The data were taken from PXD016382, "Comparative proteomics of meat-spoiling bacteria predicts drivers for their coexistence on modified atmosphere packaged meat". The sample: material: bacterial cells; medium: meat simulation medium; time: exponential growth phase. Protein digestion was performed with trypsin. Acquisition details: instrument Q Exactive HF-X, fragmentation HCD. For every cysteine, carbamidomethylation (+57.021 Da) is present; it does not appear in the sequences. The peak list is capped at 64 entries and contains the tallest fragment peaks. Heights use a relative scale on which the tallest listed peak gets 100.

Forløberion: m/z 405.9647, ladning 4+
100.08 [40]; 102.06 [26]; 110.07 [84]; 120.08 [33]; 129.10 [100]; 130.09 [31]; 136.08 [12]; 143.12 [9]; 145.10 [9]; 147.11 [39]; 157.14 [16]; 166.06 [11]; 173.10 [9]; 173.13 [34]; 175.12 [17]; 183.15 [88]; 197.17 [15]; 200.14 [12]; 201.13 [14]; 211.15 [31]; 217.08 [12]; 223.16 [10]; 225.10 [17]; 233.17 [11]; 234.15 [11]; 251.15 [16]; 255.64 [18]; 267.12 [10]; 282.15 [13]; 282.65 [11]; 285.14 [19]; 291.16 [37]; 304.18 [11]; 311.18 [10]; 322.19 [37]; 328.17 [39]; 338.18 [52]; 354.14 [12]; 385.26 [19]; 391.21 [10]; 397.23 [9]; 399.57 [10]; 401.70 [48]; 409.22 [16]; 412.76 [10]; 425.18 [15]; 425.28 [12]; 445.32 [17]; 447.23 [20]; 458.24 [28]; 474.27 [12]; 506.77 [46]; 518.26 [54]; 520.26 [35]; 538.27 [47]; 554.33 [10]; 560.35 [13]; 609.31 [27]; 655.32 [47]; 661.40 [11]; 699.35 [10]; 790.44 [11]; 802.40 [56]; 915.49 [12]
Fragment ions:
| m/z | ion |
|---|---|
| 129.10 | y1-H2O |
| 183.15 | internal PI-CO |
| 110.07 | immonium H |
| 802.40 | y7 |
| 518.26 | y5 |
| 338.18 | y9+++ |
| 401.70 | y7++ |
| 538.27 | b5 |
| 655.32 | y6 |
| 506.77 | y9++ |
| 328.17 | y6++ |
| 147.11 | y1 |
| 322.19 | b3 |
| 520.26 | b5-H2O |
| 120.08 | immonium F |
| 211.15 | internal PI |
| 130.09 | y1-NH3 |
| 458.24 | y8++ |
| 609.31 | b6 |
| 102.06 | immonium E |
| 447.23 | y4 |
| 285.14 | internal FH |
| 225.10 | internal HS |
| 157.14 | a2 |
| 251.15 | internal IH |
| 409.22 | b4 |
| 217.08 | internal SE |
| 354.14 | internal HSE |
| 915.49 | y8 |
| 304.18 | b3-H2O |
| 391.21 | b4-H2O |
What it could be:
- AIHSEAPIFHANGEK - near certain
PTMs: none; Molecular formula: C72H109N21O22; Error: +14.8 ppm; Share of listed intensity explained: 70%; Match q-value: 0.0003; Protein match: PTS fructose transporter subunit IIC (CKN69_07615, A0A7Z8CYA2); Organism: Carnobacterium divergens; Neutral mass: 1619.830 Da; Order not shown by the fragments: A1-H3, N12-E14